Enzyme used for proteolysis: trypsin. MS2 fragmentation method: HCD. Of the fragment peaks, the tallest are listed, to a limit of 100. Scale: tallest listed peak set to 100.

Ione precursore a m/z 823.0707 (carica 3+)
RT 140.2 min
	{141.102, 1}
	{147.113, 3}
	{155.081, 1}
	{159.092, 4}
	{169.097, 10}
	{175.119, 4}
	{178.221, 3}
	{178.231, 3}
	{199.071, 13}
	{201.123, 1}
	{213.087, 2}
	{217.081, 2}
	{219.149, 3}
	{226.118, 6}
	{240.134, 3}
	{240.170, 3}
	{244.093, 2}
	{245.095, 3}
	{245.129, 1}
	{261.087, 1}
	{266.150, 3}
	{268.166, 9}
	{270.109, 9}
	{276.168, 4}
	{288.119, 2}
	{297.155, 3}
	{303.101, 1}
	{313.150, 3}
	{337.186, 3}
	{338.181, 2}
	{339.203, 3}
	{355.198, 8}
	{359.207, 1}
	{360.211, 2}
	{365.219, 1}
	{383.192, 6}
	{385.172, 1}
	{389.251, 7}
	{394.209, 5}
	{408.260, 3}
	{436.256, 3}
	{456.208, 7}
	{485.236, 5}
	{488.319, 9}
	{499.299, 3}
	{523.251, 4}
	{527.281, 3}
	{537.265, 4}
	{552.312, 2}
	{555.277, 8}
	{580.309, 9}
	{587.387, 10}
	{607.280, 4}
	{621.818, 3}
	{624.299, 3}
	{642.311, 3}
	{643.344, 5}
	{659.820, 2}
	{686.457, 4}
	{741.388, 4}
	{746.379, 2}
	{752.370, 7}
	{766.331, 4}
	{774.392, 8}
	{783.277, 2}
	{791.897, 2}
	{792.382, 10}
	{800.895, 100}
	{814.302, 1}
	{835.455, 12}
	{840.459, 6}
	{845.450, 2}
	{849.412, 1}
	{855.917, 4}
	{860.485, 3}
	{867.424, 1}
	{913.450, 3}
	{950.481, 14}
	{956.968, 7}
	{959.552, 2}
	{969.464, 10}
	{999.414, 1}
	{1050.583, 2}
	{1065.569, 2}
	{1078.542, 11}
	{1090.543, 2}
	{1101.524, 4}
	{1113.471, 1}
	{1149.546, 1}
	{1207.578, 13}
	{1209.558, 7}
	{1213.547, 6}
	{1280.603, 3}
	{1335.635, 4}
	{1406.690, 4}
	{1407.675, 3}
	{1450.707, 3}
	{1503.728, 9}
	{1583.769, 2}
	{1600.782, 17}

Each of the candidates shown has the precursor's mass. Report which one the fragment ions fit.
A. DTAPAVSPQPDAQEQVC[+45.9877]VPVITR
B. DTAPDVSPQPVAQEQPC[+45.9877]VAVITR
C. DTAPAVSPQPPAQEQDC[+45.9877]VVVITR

DTAPAVSPQPPAQEQDC[+45.9877]VVVITR, labeled C.

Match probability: 0.99
Peaks accounted for:
175.119 → y1
276.168 → y2
389.251 → y3
488.319 → y4
587.387 → y5
686.457 → y6
835.455 → y7
950.481 → y8
1078.542 → y9
1207.578 → y10
1335.635 → y11
1503.728 → y13
752.370 → y13++
1600.782 → y14
800.895 → y14++
913.450 → y16++
956.968 → y17++
1090.543 → y20++
217.081 → b2
288.119 → b3
385.172 → b4
456.208 → b5
555.277 → b6
642.311 → b7
867.424 → b9
1583.769 → y14-NH3
791.897 → y14-H2O++
792.382 → y14-NH3++
855.917 → y15-H2O++
199.071 → b2-H2O
270.109 → b3-H2O
537.265 → b6-H2O
624.299 → b7-H2O
849.412 → b9-H2O
527.281 → a6
141.102 → internal AP-CO
169.097 → internal AP
226.118 → internal PQ
240.134 → internal APA
244.093 → internal QD
266.150 → internal PPA
268.166 → internal PAV
297.155 → internal PAQ
313.150 → internal SPQ
339.203 → internal APAV
355.198 → internal PAVS
394.209 → internal QPPA
523.251 → internal PPAQE
580.309 → internal PAVSPQ